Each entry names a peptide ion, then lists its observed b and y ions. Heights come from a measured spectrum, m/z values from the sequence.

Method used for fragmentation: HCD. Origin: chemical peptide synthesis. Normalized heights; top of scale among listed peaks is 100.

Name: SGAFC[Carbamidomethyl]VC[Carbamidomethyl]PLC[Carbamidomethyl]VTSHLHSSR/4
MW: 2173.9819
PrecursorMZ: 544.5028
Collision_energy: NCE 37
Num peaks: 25
145.061 32 b2
175.119 50 y1
216.098 34 b3
262.151 9 y2
349.183 37 y3
363.166 11 b4
368.696 18 y6++
412.212 11 y7++
462.736 39 y8++
465.238 10 y12+++
486.242 100 y4
512.270 36 y9++
523.197 26 b5
592.285 81 y10++
599.326 51 y5
622.265 8 b6
648.828 24 y11++
697.354 65 y12++
736.385 36 y6
777.369 10 y13++
782.296 7 b7
823.417 42 y7
924.465 84 y8
1023.533 40 y9
1183.564 28 y10

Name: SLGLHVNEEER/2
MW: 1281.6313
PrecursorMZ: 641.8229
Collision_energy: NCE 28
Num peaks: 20
175.119 17 y1
201.123 20 b2
258.145 39 b3
304.162 31 y2
371.229 4 b4
433.204 7 y3
456.712 97 y7++
508.288 32 b5
513.254 23 y8++
541.765 100 y9++
562.247 9 y4
598.307 15 y10++
607.356 23 b6
676.290 53 y5
775.358 72 y6
850.442 6 b8
912.417 82 y7
979.484 15 b9
1082.522 29 y9
1108.527 5 b10

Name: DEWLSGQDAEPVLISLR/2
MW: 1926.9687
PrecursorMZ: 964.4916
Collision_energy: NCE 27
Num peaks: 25
175.119 10 y1
245.077 17 b2
288.203 5 y2
375.235 68 y3
431.156 99 b3
488.319 26 y4
544.240 34 b4
601.403 19 y5
631.272 17 b5
688.294 4 b6
749.417 12 y14++
797.524 100 y7
816.352 7 b7
842.457 17 y15++
906.978 2 y16++
926.567 32 y8
931.379 3 b8
997.604 29 y9
1002.416 7 b9
1112.631 44 y10
1131.459 13 b10
1240.690 13 y11
1297.711 45 y12
1384.743 58 y13
1497.827 6 y14

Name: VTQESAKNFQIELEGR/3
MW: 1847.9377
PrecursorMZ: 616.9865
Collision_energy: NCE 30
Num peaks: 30
175.119 4 y1
201.123 34 b2
232.140 26 y2
329.182 3 b3
358.701 6 y6++
361.183 21 y3
429.719 1 b8++
458.225 10 b4
474.267 45 y4
503.254 5 b9++
553.285 2 y9++
567.283 7 b10++
603.310 94 y5
617.333 100 y10++
652.852 18 y11++
688.346 7 b12++
696.367 55 y12++
716.394 90 y6
744.389 2 b7
760.889 79 y13++
824.918 49 y14++
844.452 25 y7
858.432 11 b8
875.442 34 y15++
991.521 17 y8
1005.500 7 b9
1105.564 28 y9
1133.559 6 b10
1233.659 4 y10
1391.728 1 y12

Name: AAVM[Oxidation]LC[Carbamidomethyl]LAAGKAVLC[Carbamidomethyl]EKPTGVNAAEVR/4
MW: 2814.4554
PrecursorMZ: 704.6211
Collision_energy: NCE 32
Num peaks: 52
143.081 35 b2
175.119 10 y1
242.150 37 b3
274.187 30 y2
389.185 25 b4
403.230 2 y3
474.267 16 y4
502.269 7 b5
507.272 31 y10++
515.268 2 y14+++
545.304 9 y5
551.791 2 b11++
571.320 14 y11++
587.310 5 b12++
614.668 3 y17+++
633.675 6 y18+++
634.000 4 b18+++
635.841 3 y12++
636.844 2 b13++
657.354 13 y19+++
659.347 23 y6
662.300 5 b6
681.034 15 y20+++
715.856 21 y13++
718.728 19 y21+++
772.072 49 y22+++
772.398 93 y14++
773.401 13 b15++
775.384 7 b7
781.406 3 b23+++
809.766 66 y23+++
815.437 14 y8
821.933 16 y15++
857.451 30 y16++
858.778 57 y24+++
891.801 18 y25+++
915.480 4 y26+++
916.485 11 y9
921.499 7 y17++
950.009 23 y18++
950.496 21 b18++
974.480 2 b10
985.528 22 y19++
1013.537 100 y10
1021.047 22 y20++
1077.589 14 y21++
1141.632 8 y11
1157.604 11 y22++
1214.146 5 y23++
1270.675 3 y12
1271.645 3 b25++
1430.706 3 y13

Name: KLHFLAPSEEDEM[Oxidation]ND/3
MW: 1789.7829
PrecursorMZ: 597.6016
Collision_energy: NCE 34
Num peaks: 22
134.045 100 y1
242.186 8 b2
248.088 28 y2
263.660 2 b4++
320.202 14 b5++
355.721 33 b6++
379.245 18 b3
395.123 3 y3
404.247 11 b7++
447.763 6 b8++
512.285 11 b9++
526.314 15 b4
576.806 8 b10++
634.320 37 b11++
639.398 16 b5
698.841 11 b12++
710.435 42 b6
772.359 3 b13++
894.520 3 b8
1023.562 3 b9
1152.605 2 b10
1267.632 2 b11

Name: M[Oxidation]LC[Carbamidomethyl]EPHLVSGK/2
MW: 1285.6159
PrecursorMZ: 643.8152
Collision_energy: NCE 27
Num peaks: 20
147.113 13 y1
204.134 17 y2
261.127 31 b2
291.166 74 y3
369.219 1 y7++
390.235 30 y4
421.157 28 b3
503.319 19 y5
513.755 23 y9++
550.200 16 b4
570.298 8 y10++
640.378 10 y6
737.430 100 y7
784.312 11 b6
866.473 34 y8
897.396 17 b7
996.464 29 b8
1026.504 86 y9
1083.496 5 b9
1139.588 12 y10

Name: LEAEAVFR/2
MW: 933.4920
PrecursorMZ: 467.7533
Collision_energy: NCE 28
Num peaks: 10
175.119 4 y1
243.134 44 b2
314.171 6 b3
322.187 7 y2
421.256 7 y3
443.214 3 b4
492.293 20 y4
621.336 16 y5
692.373 100 y6
821.415 26 y7

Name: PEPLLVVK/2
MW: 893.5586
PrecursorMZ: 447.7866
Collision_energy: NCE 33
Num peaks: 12
147.113 43 y1
227.103 56 b2
246.181 16 y2
334.739 19 y6++
345.250 11 y3
437.239 4 b4
458.334 9 y4
550.324 10 b5
571.418 9 y5
649.392 8 b6
668.471 100 y6
797.513 13 y7

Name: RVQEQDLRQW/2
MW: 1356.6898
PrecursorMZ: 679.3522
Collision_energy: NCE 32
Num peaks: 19
205.097 3 y1
256.177 2 b2
333.156 3 y2
378.685 1 b6++
384.235 3 b3
489.257 2 y3
513.278 29 b4
577.307 8 b9++
601.302 1 y9++
602.341 91 y4
641.337 4 b5
717.368 2 y5
756.363 100 b6
845.426 5 y6
869.448 7 b7
974.469 2 y7
1025.549 1 b8
1102.528 4 y8
1201.596 4 y9

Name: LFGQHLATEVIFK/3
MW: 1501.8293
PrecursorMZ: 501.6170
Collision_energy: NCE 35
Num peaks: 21
147.113 49 y1
261.160 17 b2
292.153 3 b5++
294.181 100 y2
407.265 30 y3
499.259 1 b9++
506.334 17 y4
529.306 76 y9++
583.299 27 b5
593.335 1 y10++
621.846 44 y11++
635.376 10 y5
695.380 65 y12++
696.383 6 b6
736.424 28 y6
767.420 2 b7
807.461 72 y7
920.545 47 y8
997.510 5 b9
1057.604 20 y9
1096.579 21 b10

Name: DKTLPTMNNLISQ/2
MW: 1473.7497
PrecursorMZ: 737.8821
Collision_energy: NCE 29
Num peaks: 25
147.076 36 y1
234.108 100 y2
244.129 9 b2
345.177 4 b3
347.193 7 y3
451.226 1 b8++
458.261 20 b4
460.277 1 y4
508.247 8 b9++
555.314 1 b5
564.790 10 b10++
621.332 2 b11++
656.361 3 b6
664.848 2 b12++
688.362 2 y6
787.402 4 b7
819.403 1 y7
901.445 2 b8
920.451 1 y8
1015.488 9 b9
1017.503 13 y9
1128.572 18 b10
1130.587 1 y10
1241.656 20 b11
1328.688 4 b12